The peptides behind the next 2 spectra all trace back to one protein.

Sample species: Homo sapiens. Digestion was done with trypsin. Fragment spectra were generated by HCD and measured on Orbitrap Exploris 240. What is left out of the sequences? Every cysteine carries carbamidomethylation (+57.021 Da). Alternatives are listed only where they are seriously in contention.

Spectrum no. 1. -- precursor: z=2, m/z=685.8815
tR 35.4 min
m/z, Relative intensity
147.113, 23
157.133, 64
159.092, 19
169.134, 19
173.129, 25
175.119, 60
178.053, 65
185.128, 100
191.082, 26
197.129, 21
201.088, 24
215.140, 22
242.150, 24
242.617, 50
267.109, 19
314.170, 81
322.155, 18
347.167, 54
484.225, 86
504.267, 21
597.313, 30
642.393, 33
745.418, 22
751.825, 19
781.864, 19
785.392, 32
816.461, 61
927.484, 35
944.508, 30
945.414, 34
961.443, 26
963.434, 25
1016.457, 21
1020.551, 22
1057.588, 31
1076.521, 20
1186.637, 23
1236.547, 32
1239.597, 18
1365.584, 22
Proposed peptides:
  IAELQAQIDELK [99%]
Fragment assignments: 147.11 (y1), 504.27 (y4), 745.42 (y6), 816.46 (y7), 944.51 (y8), 1057.59 (y9), 1186.64 (y10), 185.13 (b2), 314.17 (b3), 927.48 (y8-NH3), 157.13 (a2)

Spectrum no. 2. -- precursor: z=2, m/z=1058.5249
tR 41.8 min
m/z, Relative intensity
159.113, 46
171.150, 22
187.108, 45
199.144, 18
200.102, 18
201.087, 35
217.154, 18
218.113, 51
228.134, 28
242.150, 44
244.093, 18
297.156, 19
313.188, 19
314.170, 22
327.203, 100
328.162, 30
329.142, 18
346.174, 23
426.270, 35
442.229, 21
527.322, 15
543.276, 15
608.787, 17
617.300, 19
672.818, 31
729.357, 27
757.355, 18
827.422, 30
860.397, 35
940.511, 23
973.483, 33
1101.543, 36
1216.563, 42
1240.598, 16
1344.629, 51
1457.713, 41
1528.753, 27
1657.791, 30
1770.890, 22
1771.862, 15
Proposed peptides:
  KLDGETTDLQDQIAELQAQ [99%]
Fragment assignments: 218.11 (y2), 346.17 (y3), 543.28 (b5), 860.40 (b8), 973.48 (b9), 1101.54 (b10), 1216.56 (b11), 608.79 (b11^2), 1344.63 (b12), 672.82 (b12^2), 1457.71 (b13), 729.36 (b13^2), 1528.75 (b14), 1657.79 (b15), 1770.89 (b16), 200.10 (y2-H2O), 201.09 (y2-NH3), 328.16 (y3-H2O), 329.14 (y3-NH3), 442.23 (y4-NH3), 242.15 (internal LQ), 244.09 (internal QD), 313.19 (internal QIA), 314.17 (internal IAE)

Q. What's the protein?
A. Myosin-10 (MYH10, P35580).